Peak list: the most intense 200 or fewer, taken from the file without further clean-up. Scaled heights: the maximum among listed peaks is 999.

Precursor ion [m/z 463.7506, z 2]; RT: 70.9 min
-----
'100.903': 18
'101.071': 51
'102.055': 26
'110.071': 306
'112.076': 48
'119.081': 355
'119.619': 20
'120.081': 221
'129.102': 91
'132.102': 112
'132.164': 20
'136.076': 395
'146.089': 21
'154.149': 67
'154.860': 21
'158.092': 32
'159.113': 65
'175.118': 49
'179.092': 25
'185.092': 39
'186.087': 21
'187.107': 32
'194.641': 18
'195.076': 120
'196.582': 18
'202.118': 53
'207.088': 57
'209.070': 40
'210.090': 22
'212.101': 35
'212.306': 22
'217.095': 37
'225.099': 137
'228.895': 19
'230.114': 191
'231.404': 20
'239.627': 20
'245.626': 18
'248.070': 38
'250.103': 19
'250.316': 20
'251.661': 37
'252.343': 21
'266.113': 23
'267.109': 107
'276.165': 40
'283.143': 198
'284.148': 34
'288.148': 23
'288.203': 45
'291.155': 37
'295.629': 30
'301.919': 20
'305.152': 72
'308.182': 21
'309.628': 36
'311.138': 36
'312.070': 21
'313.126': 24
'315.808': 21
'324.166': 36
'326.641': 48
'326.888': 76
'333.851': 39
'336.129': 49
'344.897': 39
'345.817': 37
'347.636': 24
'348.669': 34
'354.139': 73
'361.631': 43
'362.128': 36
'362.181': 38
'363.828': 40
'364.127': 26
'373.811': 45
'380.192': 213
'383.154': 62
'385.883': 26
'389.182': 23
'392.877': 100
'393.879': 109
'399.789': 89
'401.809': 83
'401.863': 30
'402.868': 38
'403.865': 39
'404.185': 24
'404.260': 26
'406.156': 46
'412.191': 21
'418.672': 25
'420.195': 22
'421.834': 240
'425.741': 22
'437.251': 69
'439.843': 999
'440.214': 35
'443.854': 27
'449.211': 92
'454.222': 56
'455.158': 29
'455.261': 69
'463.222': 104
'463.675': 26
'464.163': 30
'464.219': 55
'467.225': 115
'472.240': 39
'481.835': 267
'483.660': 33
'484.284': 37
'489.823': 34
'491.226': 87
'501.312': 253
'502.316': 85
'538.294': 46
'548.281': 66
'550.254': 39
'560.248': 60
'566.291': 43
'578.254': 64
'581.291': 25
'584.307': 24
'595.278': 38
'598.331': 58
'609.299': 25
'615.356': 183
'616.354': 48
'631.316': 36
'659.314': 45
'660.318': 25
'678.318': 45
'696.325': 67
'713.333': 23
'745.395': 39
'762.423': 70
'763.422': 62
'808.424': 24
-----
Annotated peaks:
132.102 → y1+
455.261 → y4+
584.307 → y5+
230.114 → b2+
472.240 → b4+
609.299 → b5+
305.152 → b5++
696.325 → b6+
348.669 → b6++
437.251 → y4-H2O+
566.291 → y5-H2O+
808.424 → y7-NH3+
212.101 → b2-H2O+
678.318 → b6-H2O+
202.118 → a2+
101.071 → imm Q
102.055 → imm E
110.071 → imm H
Best match: TQLEHSVL
Confidence: 0.90
Calculated mass: 925.4869 Da
Error: -0.3 ppm
Intensity explained: 14%
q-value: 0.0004
Protein: Sentrin-specific protease 7 (SENP7, Q9BQF6)
Location: 602-609
Organism: Homo sapiens
Neutral mass: 925.487 Da

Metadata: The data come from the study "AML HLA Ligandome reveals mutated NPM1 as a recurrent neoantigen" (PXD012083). Derived from Homo sapiens. Data were acquired on peptides that had not been treated with a protease. Fragmentation type: HCD.